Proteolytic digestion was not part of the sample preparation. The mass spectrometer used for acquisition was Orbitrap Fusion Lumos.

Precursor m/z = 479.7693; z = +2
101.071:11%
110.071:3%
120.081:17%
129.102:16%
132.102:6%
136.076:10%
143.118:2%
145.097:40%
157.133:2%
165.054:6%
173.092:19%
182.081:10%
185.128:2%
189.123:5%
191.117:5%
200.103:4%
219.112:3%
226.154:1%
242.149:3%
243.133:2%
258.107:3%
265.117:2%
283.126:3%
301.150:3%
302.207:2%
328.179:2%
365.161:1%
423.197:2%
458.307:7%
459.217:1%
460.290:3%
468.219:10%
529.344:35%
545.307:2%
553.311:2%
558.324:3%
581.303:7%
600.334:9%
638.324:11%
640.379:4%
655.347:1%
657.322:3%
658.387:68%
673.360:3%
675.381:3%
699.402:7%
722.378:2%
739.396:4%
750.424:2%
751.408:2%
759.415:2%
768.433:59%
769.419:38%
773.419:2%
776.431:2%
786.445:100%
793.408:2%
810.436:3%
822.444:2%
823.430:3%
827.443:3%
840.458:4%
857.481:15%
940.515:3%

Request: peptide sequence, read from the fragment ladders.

The precursor is at m/z 479.7693, its charge is 2+, and its neutral mass is 957.524 Da.

y ions read from the C-terminal end; the starting point is water plus a proton (19.018):
y1 132.102: +113.084 = L/I
y2 189.123: +57.021 = G
y3 302.207: +113.084 = L/I
y4 458.307: +156.100 = R
y5 529.344: +71.037 = A
y6 658.387: +129.043 = E
y7 786.445: +128.058 = Q
y8 857.481: +71.036 = A
Last y ion to MH+: 101.05 = T

The b ladder begins at 1.007 (a proton) and is read from the N-terminus:
b2 173.092: +172.085 = a gap consistent with A + T
b3 301.150: +128.058 = Q
b? 827.443: +526.293 = a stretch of undetermined residues
Last b ion to whole peptide (MH+, less water): 113.08 = L/I

Assigned peptide TAQEARLGL, theoretical mass 957.524 Da. The steps do not tell L from I, so the letters chosen there are not shown by the ladders.

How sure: 99%
Peak labels: 101.071 imm Q, 132.102 y1+, 145.097 a2+, 173.092 b2+, 189.123 y2+, 200.103 int. AQ, 258.107 int. QE, 301.150 b3+, 302.207 y3+, 458.307 y4+, 529.344 y5+, 640.379 y6-H2O+, 658.387 y6+, 768.433 y7-H2O+, 769.419 y7-NH3+, 786.445 y7+, 827.443 b8+, 840.458 y8-NH3+, 857.481 y8+